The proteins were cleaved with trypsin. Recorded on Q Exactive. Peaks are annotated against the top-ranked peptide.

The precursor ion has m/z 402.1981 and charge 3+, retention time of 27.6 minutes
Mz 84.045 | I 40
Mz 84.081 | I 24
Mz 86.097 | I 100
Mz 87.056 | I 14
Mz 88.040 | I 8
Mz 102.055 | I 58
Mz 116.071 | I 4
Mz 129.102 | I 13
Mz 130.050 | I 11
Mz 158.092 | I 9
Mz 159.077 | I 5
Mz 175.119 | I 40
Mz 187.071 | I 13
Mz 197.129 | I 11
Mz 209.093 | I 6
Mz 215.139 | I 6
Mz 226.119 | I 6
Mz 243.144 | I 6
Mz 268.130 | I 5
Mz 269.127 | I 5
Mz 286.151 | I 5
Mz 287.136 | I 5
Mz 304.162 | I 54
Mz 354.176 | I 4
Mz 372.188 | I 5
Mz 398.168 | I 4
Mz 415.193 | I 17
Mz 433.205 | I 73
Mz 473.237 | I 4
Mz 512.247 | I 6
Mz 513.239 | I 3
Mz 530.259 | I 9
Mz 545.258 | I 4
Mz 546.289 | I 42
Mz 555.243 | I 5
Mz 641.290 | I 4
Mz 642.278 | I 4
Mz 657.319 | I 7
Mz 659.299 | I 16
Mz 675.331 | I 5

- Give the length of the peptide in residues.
  Its length is 10 residues.

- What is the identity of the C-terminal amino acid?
  That is arginine (R).

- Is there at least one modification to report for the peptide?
  No reportable modification.

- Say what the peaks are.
  175.12 (y1 +R) | 304.16 (y2 +E) | 433.21 (y3 +E) | 546.29 (y4 +L) | 675.33 (y5 +E) | 243.14 (b2 +NK) | 372.19 (b3 +E) | 473.24 (b4 +T) | 530.26 (b5 +G) | 659.30 (b6 +E) | 158.09 (y1-NH3) | 286.15 (y2-H2O) | 287.14 (y2-NH3) | 415.19 (y3-H2O) | 657.32 (y5-H2O) | 226.12 (b2-NH3) | 354.18 (b3-H2O) | 512.25 (b5-H2O) | 641.29 (b6-H2O) | 642.28 (b6-NH3) | 87.06 (a1) | 159.08 (internal TG) | 187.07 (internal GE) | 84.05 (imm. E-H2O) | 84.08 (imm. K-NH3) | 86.10 (imm. L/I) | 102.06 (imm. E)

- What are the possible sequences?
  NKETGELEER
Probability: 98%

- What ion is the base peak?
  The identity of the m/z 86.097 peak is imm. L/I: the immonium ion of leucine or isoleucine.

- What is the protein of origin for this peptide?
  KOW domain-containing protein (LtaPh_2517100, A0A640KIY1, Leishmania tarentolae), residues 195 to 204.